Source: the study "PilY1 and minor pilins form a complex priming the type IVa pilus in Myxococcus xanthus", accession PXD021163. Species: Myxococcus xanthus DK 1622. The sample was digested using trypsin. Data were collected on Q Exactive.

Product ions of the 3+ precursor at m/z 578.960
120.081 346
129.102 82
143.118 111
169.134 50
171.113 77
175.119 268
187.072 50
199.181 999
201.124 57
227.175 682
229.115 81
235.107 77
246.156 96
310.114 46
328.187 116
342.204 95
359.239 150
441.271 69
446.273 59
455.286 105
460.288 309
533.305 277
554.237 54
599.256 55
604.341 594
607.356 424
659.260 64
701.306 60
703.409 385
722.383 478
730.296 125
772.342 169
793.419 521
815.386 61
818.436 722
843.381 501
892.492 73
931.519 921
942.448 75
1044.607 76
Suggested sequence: LMGHDFAAVADFTLAR - 0.99
Modified residues: none; Molecular formula: C78H119N21O22S; Theoretical neutral mass: 1733.8559 Da; Matched intensity: 38%; Source protein: Purine nucleoside phosphorylase DeoD-type (deoD, Q1D9Z7); Protein positions: 121-136; Residues whose order the peaks leave open: L1-D5
What each peak is:
120.081 346 imm(F)
129.102 82 ?
143.118 111 ?
169.134 50 ?
171.113 77 ?
175.119 268 y1
187.072 50 ?
199.181 999 ?
201.124 57 ?
227.175 682 ?
229.115 81 ?
235.107 77 ?
246.156 96 y2
310.114 46 int. GHD
328.187 116 ?
342.204 95 ?
359.239 150 y3
441.271 69 ?
446.273 59 ?
455.286 105 ?
460.288 309 y4
533.305 277 ?
554.237 54 b5
599.256 55 ?
604.341 594 ?
607.356 424 y5
659.260 64 ?
701.306 60 b6
703.409 385 ?
722.383 478 y6
730.296 125 ?
772.342 169 b7
793.419 521 y7
815.386 61 a8
818.436 722 ?
843.381 501 b8
892.492 73 y8
931.519 921 ?
942.448 75 b9
1044.607 76 ?